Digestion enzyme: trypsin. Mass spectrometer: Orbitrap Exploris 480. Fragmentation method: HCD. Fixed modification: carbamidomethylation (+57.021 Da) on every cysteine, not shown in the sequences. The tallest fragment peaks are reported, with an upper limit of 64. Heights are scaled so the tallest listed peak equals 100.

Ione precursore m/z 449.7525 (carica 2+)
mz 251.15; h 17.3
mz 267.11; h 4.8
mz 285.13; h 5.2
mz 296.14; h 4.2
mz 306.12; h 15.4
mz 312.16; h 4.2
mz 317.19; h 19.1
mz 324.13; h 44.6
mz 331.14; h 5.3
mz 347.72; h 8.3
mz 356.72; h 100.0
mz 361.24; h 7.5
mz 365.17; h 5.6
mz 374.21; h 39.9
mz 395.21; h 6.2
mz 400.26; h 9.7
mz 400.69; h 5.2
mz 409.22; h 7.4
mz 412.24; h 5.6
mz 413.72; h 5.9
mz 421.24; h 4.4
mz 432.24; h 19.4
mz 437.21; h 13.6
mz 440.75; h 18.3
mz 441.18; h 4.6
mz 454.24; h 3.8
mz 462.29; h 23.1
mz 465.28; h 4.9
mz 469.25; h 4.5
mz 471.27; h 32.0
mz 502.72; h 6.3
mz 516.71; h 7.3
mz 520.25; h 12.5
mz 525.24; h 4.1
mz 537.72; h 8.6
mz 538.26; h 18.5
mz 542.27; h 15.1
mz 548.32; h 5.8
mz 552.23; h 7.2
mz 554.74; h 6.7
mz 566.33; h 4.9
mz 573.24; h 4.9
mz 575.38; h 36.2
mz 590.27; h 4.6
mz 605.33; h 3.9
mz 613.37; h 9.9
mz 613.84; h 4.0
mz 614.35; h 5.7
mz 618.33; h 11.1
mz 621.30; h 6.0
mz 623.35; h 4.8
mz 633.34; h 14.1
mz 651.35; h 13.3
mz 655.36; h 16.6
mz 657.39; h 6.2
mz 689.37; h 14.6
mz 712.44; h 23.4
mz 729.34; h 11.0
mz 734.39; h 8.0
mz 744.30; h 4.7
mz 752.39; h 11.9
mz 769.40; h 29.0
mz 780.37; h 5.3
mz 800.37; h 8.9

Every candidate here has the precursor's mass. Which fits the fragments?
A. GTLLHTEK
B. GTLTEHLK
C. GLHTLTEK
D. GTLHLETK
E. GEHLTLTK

Choose E, GEHLTLTK.

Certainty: confident
Fragment ions: 356.72 y6^2 | 324.13 b3 | 575.38 y5 | 712.44 y6 | 462.29 y4 | 538.26 b5 | 440.75 precursor-H2O^2 | 251.15 internal HL | 306.12 b3-H2O | 633.34 b6-H2O | 437.21 b4 | 651.35 b6 | 520.25 b5-H2O | 752.39 b7 | 347.72 y6-H2O^2 | 734.39 b7-H2O | 361.24 y3 | 409.22 a4 | 412.24 y7-H2O^2 | 465.28 internal HLTL | 267.11 internal EH | 623.35 a6 | 421.24 y7^2 | 296.14 a3